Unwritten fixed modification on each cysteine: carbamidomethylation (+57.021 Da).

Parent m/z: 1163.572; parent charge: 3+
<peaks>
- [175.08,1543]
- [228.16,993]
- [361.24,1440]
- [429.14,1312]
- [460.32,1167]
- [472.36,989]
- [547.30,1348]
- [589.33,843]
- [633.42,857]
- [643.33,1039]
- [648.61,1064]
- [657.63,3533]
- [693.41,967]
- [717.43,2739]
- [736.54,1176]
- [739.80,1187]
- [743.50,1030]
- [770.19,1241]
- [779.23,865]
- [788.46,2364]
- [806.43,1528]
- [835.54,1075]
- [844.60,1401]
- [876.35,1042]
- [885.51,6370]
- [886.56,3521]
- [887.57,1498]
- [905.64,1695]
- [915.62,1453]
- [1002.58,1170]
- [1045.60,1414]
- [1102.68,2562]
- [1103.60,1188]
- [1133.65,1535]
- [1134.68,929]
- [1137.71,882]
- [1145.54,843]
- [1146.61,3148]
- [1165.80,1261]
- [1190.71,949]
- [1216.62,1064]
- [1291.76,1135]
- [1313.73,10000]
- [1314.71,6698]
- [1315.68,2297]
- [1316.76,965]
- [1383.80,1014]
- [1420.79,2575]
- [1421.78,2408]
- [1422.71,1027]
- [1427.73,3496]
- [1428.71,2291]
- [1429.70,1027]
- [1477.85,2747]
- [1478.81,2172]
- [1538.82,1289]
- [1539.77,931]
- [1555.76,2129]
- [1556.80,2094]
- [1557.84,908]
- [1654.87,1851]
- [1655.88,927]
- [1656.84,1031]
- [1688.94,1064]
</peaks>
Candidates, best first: {"TTTSRPVTASMGTEGPLFVQNPNGCPAGAEVWR": 0.99}
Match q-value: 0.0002
Measured neutral mass: 3487.694 Da
Order not fixed by the main ion series: T1-R5, P6-V7, T8-A9, P16-F18, G28-A29, W32-R33
Peak annotations: 175.08 -> y1+ or a2+ | 361.24 -> y2+ | 460.32 -> y3+ | 547.30 -> b5+ | 589.33 -> y4+ | 657.63 -> y12++ | 717.43 -> y6+ | 743.50 -> b7+ | 788.46 -> y7+ | 835.54 -> b17-H2O++ | 844.60 -> b8+ or b17++ | 885.51 -> y8+ | 886.56 -> y8+ iso1 | 915.62 -> b9+ | 1002.58 -> b10+ | 1045.60 -> y9+ | 1102.68 -> y10+ | 1103.60 -> y10+ iso1 | 1133.65 -> b11+ | 1134.68 -> b11+ iso1 | 1190.71 -> b12+ | 1216.62 -> y11+ | 1291.76 -> b13+ | 1313.73 -> y12+ | 1314.71 -> y12+ iso1 | 1420.79 -> b14+ | 1421.78 -> b14+ iso1 | 1427.73 -> y13+ | 1428.71 -> y13+ iso1 | 1477.85 -> b15+ | 1478.81 -> b15+ iso1 | 1538.82 -> y14-NH3+ | 1539.77 -> y14-NH3+ iso1 | 1555.76 -> y14+ | 1556.80 -> y14+ iso1 | 1654.87 -> y15+ | 1655.88 -> y15+ iso1

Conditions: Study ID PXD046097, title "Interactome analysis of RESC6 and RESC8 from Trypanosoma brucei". Sample species: Trypanosoma brucei. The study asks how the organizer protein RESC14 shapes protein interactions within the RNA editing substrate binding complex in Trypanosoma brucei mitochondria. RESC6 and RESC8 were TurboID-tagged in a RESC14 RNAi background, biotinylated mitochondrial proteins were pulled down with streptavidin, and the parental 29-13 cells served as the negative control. Biotin labelling (100 µM, 20 min), mitochondrial isolation, streptavidin bead pulldown, SDS-aided on-bead precipitation and trypsin digestion; nano-LC on a 65 cm CSH C18 column, Orbitrap Fusion Lumos, DDA with HCD and ion trap MS2. Recorded for this sample: strain: procyclic form 29-13; material: mitochondrial extract; extract: streptavidin pulldown of biotinylated proteins; genotype: RESC8-TurboID, RESC14 RNAi. Protease: trypsin. MS/MS on Orbitrap Fusion Lumos, fragmentation by HCD. Expect fragment mass errors of up to 0.5 m/z.